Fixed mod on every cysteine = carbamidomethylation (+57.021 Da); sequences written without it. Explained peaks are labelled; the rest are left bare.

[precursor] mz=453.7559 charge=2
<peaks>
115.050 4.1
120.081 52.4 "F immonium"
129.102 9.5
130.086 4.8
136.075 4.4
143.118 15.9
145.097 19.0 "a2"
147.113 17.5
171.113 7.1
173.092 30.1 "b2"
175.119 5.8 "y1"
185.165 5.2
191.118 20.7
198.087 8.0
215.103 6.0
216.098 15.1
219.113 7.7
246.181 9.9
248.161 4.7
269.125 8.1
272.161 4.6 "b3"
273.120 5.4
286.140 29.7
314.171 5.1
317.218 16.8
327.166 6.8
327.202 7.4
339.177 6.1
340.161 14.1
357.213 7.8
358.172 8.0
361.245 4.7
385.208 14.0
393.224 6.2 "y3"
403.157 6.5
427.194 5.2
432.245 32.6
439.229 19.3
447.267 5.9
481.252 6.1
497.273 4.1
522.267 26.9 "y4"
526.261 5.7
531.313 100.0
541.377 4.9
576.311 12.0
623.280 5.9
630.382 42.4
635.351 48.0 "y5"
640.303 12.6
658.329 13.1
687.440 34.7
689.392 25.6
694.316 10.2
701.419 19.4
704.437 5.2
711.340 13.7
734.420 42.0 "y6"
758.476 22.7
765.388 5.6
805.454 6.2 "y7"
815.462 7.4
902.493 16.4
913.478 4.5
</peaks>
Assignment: TAVIEFAR, probability 0.99
Chemical formula: C41H67N11O12 | Monoisotopic mass: 905.4971 Da | Explained intensity: 25% | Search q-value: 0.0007 | Observed mass: 905.497 Da | Peptide ends: one end was not made by the enzyme | Stretches of unproven order: F6-A7

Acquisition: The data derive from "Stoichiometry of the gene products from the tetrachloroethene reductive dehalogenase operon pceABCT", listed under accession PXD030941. Digestion: trypsin. Spectra were acquired on Orbitrap Exploris 480.